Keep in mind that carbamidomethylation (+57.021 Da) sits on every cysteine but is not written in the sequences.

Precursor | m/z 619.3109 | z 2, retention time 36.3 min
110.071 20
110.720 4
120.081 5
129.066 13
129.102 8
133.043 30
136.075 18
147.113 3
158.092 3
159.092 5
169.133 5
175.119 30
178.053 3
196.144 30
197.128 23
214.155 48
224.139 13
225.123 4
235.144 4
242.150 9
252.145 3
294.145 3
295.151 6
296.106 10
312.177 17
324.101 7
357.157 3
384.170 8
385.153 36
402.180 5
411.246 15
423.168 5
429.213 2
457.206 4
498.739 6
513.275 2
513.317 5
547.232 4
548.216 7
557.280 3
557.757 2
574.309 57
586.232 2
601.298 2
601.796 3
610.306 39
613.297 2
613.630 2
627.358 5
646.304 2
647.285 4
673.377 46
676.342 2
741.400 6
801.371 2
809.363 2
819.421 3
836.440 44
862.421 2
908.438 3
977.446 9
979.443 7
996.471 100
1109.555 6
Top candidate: QICYVYVHR
Match probability: 99%
Molecular formula: C56H84N16O14S
Precursor mass error: -0.1 ppm
Matched intensity: 79%
Residues the ladder does not order: none
Ion assignments:
110.071 20 imm. H
110.720 4 unknown
120.081 5 unknown
129.066 13 unknown
129.102 8 unknown
133.043 30 imm. C(cam)
136.075 18 imm. Y
147.113 3 unknown
158.092 3 y1-NH3
159.092 5 unknown
169.133 5 unknown
175.119 30 y1
178.053 3 unknown
196.144 30 unknown
197.128 23 unknown
214.155 48 a2
224.139 13 b2-H2O
225.123 4 b2-NH3
235.144 4 unknown
242.150 9 b2
252.145 3 unknown
294.145 3 unknown
295.151 6 y2-NH3
296.106 10 int. CY-CO
312.177 17 y2
324.101 7 int. CY
357.157 3 unknown
384.170 8 b3-H2O
385.153 36 b3-NH3
402.180 5 b3
411.246 15 y3
423.168 5 int. CYV
429.213 2 unknown
457.206 4 unknown
498.739 6 y7++
513.275 2 unknown
513.317 5 unknown
547.232 4 b4-H2O
548.216 7 b4-NH3
557.280 3 y4-NH3
557.757 2 unknown
574.309 57 y4
586.232 2 int. CYVY
601.298 2 unknown
601.796 3 unknown
610.306 39 precursor-H2O++
613.297 2 unknown
613.630 2 unknown
627.358 5 unknown
646.304 2 b5-H2O
647.285 4 b5-NH3
673.377 46 y5
676.342 2 unknown
741.400 6 unknown
801.371 2 unknown
809.363 2 b6-H2O
819.421 3 y6-NH3
836.440 44 y6
862.421 2 unknown
908.438 3 b7-H2O
977.446 9 unknown
979.443 7 y7-NH3
996.471 100 y7
1109.555 6 y8

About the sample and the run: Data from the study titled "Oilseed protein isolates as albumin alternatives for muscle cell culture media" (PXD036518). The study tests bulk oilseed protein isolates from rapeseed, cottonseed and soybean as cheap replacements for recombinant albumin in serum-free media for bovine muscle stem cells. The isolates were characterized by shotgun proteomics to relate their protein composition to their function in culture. Sample details: organism: Brassica napus; material: rapeseed protein isolate; extract: alkaline extraction, acid precipitation, soluble at pH 7.2, ultrafiltration 3 kDa. Digestion of the proteins employed trypsin. The spectra come from Orbitrap Exploris 480, and fragmentation was by HCD.